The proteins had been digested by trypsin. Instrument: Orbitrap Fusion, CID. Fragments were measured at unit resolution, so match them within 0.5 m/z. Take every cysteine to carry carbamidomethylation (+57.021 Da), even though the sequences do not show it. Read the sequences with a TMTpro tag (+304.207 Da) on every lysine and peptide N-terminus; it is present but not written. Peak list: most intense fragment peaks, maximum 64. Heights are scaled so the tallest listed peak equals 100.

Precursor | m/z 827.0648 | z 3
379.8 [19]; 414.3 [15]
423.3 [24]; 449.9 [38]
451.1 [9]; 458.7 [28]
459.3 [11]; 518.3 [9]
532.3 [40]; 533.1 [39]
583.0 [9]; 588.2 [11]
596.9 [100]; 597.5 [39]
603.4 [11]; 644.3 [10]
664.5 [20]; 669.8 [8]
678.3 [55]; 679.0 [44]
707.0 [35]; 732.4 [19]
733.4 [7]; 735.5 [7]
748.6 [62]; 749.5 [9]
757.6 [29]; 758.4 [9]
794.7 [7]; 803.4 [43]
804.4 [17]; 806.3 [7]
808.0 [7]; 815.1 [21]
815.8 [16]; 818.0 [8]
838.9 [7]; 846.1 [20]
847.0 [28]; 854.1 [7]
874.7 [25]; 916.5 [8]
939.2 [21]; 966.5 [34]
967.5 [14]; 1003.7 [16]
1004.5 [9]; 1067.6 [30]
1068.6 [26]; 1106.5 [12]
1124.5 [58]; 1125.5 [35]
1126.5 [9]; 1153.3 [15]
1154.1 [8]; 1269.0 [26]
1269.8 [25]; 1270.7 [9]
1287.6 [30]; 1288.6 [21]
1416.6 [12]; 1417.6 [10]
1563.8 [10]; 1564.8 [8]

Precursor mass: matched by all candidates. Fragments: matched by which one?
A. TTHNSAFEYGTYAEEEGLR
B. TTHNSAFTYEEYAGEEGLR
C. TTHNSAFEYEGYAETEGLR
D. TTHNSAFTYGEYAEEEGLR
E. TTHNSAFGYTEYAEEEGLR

Result: A, TTHNSAFEYGTYAEEEGLR.

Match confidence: 0.99
Assigned peaks: 379.8 (b4++); 423.3 (b5++); 458.7 (b6++); 532.3 (b7++); 596.9 (b8++); 603.4 (y5); 644.3 (y11++ or b3); 678.3 (b9++); 707.0 (b10++); 732.4 (y6); 733.4 (y6 isotope); 748.6 (b11-H2O++); 757.6 (b11++); 803.4 (y7); 804.4 (y7 isotope); 818.0 (y14++); 838.9 (b12++); 874.7 (b13++); 916.5 (b6); 939.2 (b14++); 966.5 (y8); 967.5 (y8 isotope); 1003.7 (b15++); 1067.6 (y9); 1068.6 (y9 isotope); 1106.5 (y10-H2O); 1124.5 (y10); 1125.5 (y10 isotope); 1153.3 (b18++); 1287.6 (y11); 1288.6 (y11 isotope); 1416.6 (y12); 1417.6 (y12 isotope); 1563.8 (y13); 1564.8 (y13 isotope)